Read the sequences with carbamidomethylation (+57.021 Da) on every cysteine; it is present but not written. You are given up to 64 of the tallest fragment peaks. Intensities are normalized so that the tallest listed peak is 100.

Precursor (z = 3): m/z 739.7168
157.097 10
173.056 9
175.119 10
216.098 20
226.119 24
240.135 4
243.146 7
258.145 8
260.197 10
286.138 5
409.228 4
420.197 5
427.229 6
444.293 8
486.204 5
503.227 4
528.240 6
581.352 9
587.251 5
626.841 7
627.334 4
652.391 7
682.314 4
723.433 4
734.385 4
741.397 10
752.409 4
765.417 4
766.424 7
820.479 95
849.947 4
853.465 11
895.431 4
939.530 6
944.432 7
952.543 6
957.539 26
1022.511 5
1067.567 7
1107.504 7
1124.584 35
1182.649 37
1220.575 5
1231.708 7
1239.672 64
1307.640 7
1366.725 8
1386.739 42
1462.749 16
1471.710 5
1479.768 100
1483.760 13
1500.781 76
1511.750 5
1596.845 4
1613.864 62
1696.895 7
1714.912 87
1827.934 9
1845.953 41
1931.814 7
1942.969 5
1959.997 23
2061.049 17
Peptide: GVTNMTINFGPQHPAAHGVLR, 99%
PTMs: none
Elemental formula: C97H153N31O27S
Matched intensity: 68%
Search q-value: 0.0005
From protein: Complex I-49kD (NEMVEDRAFT_v1g110807, A7SAD2)
Organism: Nematostella vectensis
Precursor neutral mass: 2216.129 Da
Annotation: 175.119 (y1), 444.293 (y4), 581.352 (y5), 652.391 (y6), 723.433 (y7), 820.479 (y8), 957.539 (y9), 1182.649 (y11), 1239.672 (y12), 1386.739 (y13), 1500.781 (y14), 1613.864 (y15), 1714.912 (y16), 1845.953 (y17), 1959.997 (y18), 2061.049 (y19), 157.097 (b2), 258.145 (b3), 503.227 (b5), 1483.760 (y14-NH3), 1596.845 (y15-NH3), 1696.895 (y16-H2O), 1827.934 (y17-H2O), 1942.969 (y18-NH3), 1022.511 (y19-NH3 2+), 240.135 (b3-H2O), 486.204 (b5-NH3), 587.251 (b6-NH3), 216.098 (internal-TN), 226.119 (internal-PQ), 420.197 (internal-GPQH)

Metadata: Organism: Nematostella vectensis. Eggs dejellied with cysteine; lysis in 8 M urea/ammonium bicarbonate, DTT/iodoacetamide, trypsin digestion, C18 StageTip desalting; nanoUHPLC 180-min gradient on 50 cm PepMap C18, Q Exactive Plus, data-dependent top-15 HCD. Proteolysis: trypsin. Fragment m/z values are singly charged equivalents where a charge could be assigned, and as recorded otherwise.